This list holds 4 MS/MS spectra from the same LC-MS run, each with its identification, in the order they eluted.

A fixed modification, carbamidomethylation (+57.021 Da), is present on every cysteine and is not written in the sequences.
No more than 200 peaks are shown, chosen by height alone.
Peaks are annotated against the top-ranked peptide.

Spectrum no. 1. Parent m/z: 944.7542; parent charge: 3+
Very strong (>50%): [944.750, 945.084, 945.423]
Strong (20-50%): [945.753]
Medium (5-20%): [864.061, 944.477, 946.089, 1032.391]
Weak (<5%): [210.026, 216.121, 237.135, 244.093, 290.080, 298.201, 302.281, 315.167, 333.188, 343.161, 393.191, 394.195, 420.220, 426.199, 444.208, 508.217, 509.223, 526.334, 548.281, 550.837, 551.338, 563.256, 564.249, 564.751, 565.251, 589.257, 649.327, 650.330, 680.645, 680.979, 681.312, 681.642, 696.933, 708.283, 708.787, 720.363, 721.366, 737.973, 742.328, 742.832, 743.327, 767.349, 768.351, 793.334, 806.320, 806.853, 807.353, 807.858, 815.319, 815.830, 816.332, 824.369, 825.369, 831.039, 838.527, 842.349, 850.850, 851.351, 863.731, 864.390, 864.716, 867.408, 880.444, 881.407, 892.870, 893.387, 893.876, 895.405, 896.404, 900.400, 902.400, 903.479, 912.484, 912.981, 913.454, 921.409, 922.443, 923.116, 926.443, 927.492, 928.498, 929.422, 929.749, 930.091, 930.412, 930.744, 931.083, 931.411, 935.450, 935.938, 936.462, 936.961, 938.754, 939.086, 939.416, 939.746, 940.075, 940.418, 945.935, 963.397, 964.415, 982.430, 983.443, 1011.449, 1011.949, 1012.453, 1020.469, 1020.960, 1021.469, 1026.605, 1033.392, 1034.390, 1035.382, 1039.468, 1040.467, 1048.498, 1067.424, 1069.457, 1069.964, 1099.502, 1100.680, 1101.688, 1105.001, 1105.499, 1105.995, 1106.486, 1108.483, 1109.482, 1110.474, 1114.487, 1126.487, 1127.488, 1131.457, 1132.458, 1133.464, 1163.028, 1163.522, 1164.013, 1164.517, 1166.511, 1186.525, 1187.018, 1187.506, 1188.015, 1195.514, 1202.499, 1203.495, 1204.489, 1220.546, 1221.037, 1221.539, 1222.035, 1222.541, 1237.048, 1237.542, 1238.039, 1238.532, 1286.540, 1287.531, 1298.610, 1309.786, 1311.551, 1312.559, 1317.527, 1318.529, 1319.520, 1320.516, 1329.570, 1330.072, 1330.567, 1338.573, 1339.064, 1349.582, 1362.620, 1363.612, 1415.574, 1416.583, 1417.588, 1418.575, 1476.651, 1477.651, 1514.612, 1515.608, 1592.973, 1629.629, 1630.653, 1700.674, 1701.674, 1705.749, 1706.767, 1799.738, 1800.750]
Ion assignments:
945.084 prec 3+ M+1
945.423 prec 3+ M+2
944.750 prec 3+
945.753 prec 3+ M+3
1220.546 b12
393.191 y3
939.416 prec-H2O 3+ M+2
939.086 prec-H2O 3+ M+1
806.853 y14 2+
939.746 prec-H2O 3+ M+3
807.353 y14 2+ M+1
564.249 y9 2+
508.217 y4
938.754 prec-H2O 3+
1163.522 b22 2+ M+1
1163.028 b22 2+
1237.542 y22-NH3 2+ M+1
244.093 b3
1187.018 y21-NH3 2+ M+1
1237.048 y22-NH3 2+
1020.469 y18 2+
742.328 y13 2+
1105.499 b21 2+
1186.525 y21-NH3 2+
564.751 y9 2+ M+1
1105.995 b21 2+ M+1
807.858 y14 2+ M+2
893.387 y7
1238.039 y22-NH3 2+ M+2
742.832 y13 2+ M+1
1012.453 y18-H2O 2+ M+2
892.870 y16 2+
793.334 b8
394.195 y3 M+1
1105.001 y20-NH3 2+
315.167 a4
1705.749 b17
1069.964 y19-NH3 2+ M+1
1349.582 b13
1706.767 b17 M+1
1110.474 y9-NH3
1069.457 y19-NH3 2+
1011.949 y18-H2O 2+ M+1
1330.567 b25 2+ M+2
1329.570 b25 2+
963.397 y8-NH3
1011.449 y18-H2O 2+
1048.498 b10
343.161 b4
565.251 y9 2+ M+2
1330.072 b25 2+ M+1
426.199 b5-H2O
1238.532 y22-NH3 2+ M+3
509.223 y4 M+1
444.208 b5
589.257 b6-H2O
Peptide: AGDVTYADVRGDEGVAEFSNRDDMSR - highly likely, 90%
Modified residues: none

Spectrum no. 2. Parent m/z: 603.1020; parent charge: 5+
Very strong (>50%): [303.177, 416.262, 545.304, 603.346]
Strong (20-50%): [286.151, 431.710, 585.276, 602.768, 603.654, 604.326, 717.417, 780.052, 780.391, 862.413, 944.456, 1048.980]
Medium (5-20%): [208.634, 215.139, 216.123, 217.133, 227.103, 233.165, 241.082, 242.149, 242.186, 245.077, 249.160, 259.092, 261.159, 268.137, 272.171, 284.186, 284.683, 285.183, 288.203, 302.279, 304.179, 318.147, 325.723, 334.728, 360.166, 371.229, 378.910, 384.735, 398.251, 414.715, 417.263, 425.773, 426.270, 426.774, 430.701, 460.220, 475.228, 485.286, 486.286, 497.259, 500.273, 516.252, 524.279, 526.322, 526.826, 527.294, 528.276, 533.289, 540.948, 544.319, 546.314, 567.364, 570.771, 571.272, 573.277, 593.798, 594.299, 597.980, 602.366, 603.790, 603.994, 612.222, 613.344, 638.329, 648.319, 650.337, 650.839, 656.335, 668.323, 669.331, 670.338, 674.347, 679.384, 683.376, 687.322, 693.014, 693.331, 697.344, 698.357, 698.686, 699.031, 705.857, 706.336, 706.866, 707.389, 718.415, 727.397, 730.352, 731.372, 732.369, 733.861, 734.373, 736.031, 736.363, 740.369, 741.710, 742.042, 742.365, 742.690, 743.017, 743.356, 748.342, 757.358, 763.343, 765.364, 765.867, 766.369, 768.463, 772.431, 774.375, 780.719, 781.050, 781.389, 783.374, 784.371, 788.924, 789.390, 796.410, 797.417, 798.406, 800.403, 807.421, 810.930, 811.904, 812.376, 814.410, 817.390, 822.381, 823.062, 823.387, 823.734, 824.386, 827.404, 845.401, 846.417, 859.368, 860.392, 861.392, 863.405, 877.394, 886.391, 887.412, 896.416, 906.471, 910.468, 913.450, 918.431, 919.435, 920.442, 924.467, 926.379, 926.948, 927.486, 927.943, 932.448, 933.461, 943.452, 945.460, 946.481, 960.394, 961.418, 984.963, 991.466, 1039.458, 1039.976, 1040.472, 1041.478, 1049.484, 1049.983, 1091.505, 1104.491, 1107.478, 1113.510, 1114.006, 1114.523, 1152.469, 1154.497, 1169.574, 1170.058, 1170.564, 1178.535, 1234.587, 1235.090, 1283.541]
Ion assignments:
416.262 y3
303.177 y2
545.304 y4
780.391 b20 3+ M+1
286.151 y2-NH3
780.052 b20 3+
417.263 y3 M+1
780.719 b20 3+ M+2
527.294 y4-H2O
242.186 b2
650.337 b11 2+
1169.574 b20 2+
500.273 b4
823.062 b21 3+
674.347 y5
304.179 y2 M+1
656.335 y5-H2O
781.050 b20 3+ M+3
398.251 y3-H2O
371.229 b3
742.042 b19 3+ M+1
650.839 b11 2+ M+1
208.634 y3 2+
748.342 y12-NH3 2+
741.710 b19 3+
727.397 b6
528.276 y4-NH3
807.421 b14 2+
Peptide: IKEEINSIKEDLSNIHTEEDEEIQR - highly likely, 90%
Modified residues: none

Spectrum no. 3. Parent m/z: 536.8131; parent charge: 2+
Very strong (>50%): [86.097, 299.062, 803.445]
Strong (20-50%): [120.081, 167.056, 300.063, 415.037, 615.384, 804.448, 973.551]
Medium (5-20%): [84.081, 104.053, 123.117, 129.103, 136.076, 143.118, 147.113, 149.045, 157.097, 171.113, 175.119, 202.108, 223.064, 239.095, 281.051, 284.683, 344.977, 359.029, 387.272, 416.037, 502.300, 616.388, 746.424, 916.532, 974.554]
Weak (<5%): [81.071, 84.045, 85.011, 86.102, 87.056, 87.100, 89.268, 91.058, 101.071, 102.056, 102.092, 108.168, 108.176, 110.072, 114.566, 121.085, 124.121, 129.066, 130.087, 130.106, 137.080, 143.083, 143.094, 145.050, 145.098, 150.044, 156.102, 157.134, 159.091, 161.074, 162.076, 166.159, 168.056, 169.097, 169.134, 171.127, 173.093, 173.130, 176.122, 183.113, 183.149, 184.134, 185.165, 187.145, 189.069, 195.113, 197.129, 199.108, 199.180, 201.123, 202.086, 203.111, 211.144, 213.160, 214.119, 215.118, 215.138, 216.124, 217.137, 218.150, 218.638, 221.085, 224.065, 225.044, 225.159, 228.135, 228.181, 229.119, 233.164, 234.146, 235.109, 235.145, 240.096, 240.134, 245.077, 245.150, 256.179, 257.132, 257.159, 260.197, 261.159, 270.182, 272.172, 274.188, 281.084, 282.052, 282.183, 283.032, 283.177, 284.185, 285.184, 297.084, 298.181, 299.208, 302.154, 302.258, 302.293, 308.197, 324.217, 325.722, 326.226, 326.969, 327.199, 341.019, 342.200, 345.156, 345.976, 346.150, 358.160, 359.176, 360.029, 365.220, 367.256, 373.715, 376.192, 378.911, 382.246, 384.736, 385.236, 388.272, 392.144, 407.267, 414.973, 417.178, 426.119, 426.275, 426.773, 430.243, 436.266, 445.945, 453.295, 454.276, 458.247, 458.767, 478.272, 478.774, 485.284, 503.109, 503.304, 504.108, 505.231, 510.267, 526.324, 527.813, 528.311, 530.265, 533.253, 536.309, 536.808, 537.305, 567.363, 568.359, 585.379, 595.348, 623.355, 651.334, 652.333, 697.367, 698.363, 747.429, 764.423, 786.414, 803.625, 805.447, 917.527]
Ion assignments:
86.097 L/I immonium
803.445 y7
615.384 y5
973.551 y9
804.448 y7 M+1
502.300 y4
157.097 b2
175.119 y1
129.103 a2
387.272 y3
746.424 y6
974.554 y9 M+1
916.532 y8
104.053 M immonium
616.388 y5 M+1
228.135 int. GLG
478.272 y9-H2O 2+
256.179 y2-H2O
747.429 y6 M+1
270.182 b3
302.154 int. LGM
274.188 y2
527.813 prec-H2O 2+
503.304 y4 M+1
87.100 L/I immonium M+1
359.176 int. GLGM
528.311 prec-H2O 2+ M+1
308.197 y5 2+
478.774 y9-H2O 2+ M+1
417.178 int. GMLD
458.767 y8 2+
388.272 y3 M+1
373.715 y6 2+
257.159 y2-NH3
130.106 a2 M+1
342.200 int. LDL
805.447 y7 M+2
176.122 y1 M+1
458.247 b5
786.414 y7-NH3
Peptide: VGLGMLDLVR - almost certain, 99%
Modified residues: none

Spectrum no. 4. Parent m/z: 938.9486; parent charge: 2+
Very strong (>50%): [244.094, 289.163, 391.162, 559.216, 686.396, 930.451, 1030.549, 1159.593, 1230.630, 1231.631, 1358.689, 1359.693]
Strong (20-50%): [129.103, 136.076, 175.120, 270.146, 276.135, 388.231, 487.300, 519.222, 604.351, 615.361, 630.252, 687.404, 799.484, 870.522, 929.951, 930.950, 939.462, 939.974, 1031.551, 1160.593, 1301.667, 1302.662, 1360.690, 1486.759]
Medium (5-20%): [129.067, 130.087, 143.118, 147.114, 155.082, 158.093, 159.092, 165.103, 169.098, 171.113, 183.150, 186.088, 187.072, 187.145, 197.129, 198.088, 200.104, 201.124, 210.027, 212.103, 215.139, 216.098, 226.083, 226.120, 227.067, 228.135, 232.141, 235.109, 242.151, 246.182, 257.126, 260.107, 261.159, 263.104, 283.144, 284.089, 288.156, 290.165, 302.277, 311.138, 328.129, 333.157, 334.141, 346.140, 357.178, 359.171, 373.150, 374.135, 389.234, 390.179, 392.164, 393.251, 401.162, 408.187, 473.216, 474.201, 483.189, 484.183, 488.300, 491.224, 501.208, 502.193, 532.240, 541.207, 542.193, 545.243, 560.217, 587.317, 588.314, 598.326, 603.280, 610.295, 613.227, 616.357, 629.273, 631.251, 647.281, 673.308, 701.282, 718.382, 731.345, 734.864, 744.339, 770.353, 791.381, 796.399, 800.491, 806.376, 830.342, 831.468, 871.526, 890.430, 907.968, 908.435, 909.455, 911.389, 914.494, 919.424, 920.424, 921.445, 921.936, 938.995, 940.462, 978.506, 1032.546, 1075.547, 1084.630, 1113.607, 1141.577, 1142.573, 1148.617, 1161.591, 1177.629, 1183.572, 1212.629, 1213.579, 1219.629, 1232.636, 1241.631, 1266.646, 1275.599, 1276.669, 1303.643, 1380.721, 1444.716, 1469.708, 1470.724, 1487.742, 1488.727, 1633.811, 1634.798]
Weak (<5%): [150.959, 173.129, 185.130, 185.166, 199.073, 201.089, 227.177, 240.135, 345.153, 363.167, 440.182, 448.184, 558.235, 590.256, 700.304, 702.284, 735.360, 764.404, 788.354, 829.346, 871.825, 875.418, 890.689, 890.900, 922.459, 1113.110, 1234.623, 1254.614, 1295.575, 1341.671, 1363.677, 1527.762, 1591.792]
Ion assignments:
1358.689 y14
1230.630 y12
289.163 y3
1159.593 y11
1030.549 y10
1359.693 y14 M+1
686.396 y7
930.451 prec-NH3 2+
1231.631 y12 M+1
244.094 b2
559.216 b5-NH3
391.162 b3
388.231 y4
1160.593 y11 M+1
929.951 prec-H2O 2+
487.300 y5
615.361 y6
799.484 y8
870.522 y9
930.950 prec-NH3 2+ M+1
1031.551 y10 M+1
1301.667 y13
630.252 b6-NH3
175.120 y1
1486.759 y15
519.222 b4
1360.690 y14 M+2
1302.662 y13 M+1
687.404 y7 M+1
276.135 int. FQ
373.150 b3-H2O
501.208 b4-H2O
502.193 b4-NH3
1232.636 y12 M+2
560.217 b5-NH3 M+1
374.135 b3-NH3
1161.591 y11 M+2
226.083 b2-H2O
871.526 y9 M+1
800.491 y8 M+1
232.141 y2
631.251 b6-NH3 M+1
1032.546 y10 M+2
333.157 int. FQG
629.273 b6-H2O
1212.629 y12-H2O
227.067 b2-NH3
235.109 int. DF-CO
1633.811 y16
392.164 b3 M+1
389.234 y4 M+1
290.165 y3 M+1
263.104 int. DF
647.281 b6
830.342 b8-NH3
216.098 a2
200.104 int. AQ
1142.573 y11-NH3
474.201 int. ECAL
1141.577 y11-H2O
228.135 int. QV
257.126 int. QGA
158.093 y1-NH3
488.300 y5 M+1
129.067 int. GA
491.224 a4
186.088 int. QG
448.184 int. DFQG
700.304 b7-H2O
558.235 b5-H2O
363.167 a3
201.089 int. AE
829.346 b8-H2O
185.130 int. AL
1341.671 y14-NH3
Peptide: QDFQGAAECALAQVVGGR - almost certain, 99%
Modified residues: only the fixed ones

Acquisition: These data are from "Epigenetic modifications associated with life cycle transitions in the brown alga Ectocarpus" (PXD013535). The sample was sourced from Ectocarpus siliculosus. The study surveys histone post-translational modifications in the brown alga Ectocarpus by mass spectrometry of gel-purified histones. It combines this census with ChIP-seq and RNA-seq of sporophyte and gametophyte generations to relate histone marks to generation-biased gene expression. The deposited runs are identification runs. The digesting enzyme was trypsin. Data were collected with HCD fragmentation on Q Exactive HF-X.